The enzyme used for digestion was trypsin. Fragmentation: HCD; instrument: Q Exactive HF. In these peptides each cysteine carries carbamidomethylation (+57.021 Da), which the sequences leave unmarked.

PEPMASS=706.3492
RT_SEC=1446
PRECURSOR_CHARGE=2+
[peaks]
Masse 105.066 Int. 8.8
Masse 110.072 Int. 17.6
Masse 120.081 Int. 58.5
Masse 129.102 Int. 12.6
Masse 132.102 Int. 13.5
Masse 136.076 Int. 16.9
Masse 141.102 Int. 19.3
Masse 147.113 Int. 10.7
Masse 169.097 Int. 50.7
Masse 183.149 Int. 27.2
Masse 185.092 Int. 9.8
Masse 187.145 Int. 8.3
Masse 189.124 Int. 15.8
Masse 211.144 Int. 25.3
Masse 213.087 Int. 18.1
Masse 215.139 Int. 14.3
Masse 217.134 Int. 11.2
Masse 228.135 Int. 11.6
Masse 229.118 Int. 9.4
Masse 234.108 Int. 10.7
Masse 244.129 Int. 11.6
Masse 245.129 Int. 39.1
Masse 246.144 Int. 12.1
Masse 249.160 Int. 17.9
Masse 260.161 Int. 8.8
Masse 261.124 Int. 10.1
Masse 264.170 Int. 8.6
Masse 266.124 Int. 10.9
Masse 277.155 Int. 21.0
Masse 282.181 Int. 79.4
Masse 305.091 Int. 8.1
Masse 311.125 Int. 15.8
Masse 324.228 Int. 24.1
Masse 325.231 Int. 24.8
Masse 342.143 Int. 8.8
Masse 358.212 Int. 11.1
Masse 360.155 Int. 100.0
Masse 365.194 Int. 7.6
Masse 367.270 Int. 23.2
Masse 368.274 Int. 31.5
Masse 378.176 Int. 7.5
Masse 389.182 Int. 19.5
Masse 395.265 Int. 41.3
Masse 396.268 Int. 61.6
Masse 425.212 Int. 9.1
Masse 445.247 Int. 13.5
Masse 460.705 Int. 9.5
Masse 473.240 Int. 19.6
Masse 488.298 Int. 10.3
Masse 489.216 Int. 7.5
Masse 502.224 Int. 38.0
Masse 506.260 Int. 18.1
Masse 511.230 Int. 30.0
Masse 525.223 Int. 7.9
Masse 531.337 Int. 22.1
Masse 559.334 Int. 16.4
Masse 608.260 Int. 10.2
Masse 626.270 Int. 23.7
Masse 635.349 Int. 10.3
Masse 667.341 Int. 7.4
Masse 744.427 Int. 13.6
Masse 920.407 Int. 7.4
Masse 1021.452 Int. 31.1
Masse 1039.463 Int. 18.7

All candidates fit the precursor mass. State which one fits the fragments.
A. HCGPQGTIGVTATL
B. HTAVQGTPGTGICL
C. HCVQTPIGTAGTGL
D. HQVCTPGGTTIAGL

Answer: D (HQVCTPGGTTIAGL). Matched b and y fragment ions: 1 for A, 2 for B, 4 for C and 8 for D.

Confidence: strong, 90%
Peak labels: 132.102 [y1 +L], 189.124 [y2 +G], 260.161 [y3 +A], 266.124 [b2 +HQ], 365.194 [b3 +V], 525.223 [b4 +C], 626.270 [b5 +T], 1039.463 [b10], 608.260 [b5-H2O], 920.407 [b9-H2O], 460.705 [b9-H2O 2+], 1021.452 [b10-H2O], 511.230 [b10-H2O 2+], 110.072 [imm H]